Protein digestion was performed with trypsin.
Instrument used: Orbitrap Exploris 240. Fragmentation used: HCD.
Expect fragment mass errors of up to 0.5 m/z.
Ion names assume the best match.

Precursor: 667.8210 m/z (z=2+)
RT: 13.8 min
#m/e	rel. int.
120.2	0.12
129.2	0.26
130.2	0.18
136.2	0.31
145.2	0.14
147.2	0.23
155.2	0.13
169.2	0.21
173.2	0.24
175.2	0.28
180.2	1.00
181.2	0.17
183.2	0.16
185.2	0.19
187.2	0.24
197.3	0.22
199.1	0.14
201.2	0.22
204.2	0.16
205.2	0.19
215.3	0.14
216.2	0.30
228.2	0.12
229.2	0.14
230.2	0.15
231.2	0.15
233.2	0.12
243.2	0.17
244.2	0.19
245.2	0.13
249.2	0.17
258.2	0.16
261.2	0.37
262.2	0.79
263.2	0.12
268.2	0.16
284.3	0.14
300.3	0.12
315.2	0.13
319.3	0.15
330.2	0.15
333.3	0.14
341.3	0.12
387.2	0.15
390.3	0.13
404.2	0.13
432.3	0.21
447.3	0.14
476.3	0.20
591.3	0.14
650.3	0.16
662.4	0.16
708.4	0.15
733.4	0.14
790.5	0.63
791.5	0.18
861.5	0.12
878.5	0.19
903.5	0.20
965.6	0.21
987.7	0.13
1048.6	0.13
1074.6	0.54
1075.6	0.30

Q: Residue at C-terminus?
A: It is arginine (R).

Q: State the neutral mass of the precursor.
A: The value is 1333.627 Da, the product of (m/z − 1.00728) and 2.

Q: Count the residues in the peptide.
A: Residues: 13.

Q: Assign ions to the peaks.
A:
y1: 175.2
y2: 262.2
y4: 476.3
y5: 591.3
y6: 662.4
y7: 733.4
y8: 790.5
y9: 903.5
y11: 1074.6
b2: 261.2
b4: 432.3
b2-H2O: 243.2
b3-H2O: 300.3
a2: 233.2
y2-H2O or b2-NH3: 244.2
y8 isotope: 791.5
y11 isotope: 1075.6

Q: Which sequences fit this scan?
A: IM[+15.9949]GNLGAADVDSR, 0.99

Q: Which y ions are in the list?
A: y1, y2, y4, y5, y6, y7, y8, y9 and y11.

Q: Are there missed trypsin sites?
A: None were missed.